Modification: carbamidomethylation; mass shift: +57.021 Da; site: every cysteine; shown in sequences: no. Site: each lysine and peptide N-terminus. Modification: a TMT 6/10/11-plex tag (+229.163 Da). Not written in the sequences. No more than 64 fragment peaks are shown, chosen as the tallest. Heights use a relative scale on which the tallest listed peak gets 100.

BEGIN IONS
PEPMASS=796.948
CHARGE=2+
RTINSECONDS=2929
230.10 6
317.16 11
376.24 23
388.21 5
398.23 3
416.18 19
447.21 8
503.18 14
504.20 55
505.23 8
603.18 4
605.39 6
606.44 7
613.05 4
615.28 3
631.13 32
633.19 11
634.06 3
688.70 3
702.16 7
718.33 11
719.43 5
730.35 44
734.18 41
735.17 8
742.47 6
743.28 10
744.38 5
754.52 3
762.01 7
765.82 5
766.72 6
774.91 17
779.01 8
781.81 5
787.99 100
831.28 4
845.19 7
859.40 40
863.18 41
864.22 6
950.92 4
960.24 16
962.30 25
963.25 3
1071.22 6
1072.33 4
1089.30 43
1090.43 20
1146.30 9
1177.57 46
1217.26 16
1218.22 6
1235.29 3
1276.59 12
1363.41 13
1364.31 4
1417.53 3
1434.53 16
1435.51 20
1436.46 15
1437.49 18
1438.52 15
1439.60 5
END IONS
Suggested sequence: SVSQVETEGAK
Posterior probability: 0.99
Runners-up: none
Modifications: only the fixed ones; Molecular formula: C62[13C]8H119N15[15N]2O24; Theoretical neutral mass: 1591.8823 Da; Matched intensity: 72%; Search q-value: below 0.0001; Stretches of unproven order: none
What each peak is: 317.16 -> b1, 376.24 -> y1, 388.21 -> a2, 398.23 -> b2-18, 416.18 -> b2, 447.21 -> y2, 503.18 -> b3, 504.20 -> y3, 505.23 -> y3+i, 603.18 -> a4, 613.05 -> b4-18, 615.28 -> y4-18, 631.13 -> b4, 633.19 -> y4, 634.06 -> y4+i, 730.35 -> b5, 734.18 -> y5, 735.17 -> y5+i, 787.99 -> prec-18^2, 831.28 -> a6, 845.19 -> y6-18, 859.40 -> b6, 863.18 -> y6, 864.22 -> y6+i, 960.24 -> b7, 962.30 -> y7, 963.25 -> y7+i, 1089.30 -> b8, 1146.30 -> b9, 1177.57 -> y9, 1217.26 -> b10, 1218.22 -> b10+i, 1276.59 -> y10

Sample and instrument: The sample is from Mus musculus. Proteins were digested with trypsin. Note that fragmentation was by CID. Fragment m/z values are accurate only to about 0.5.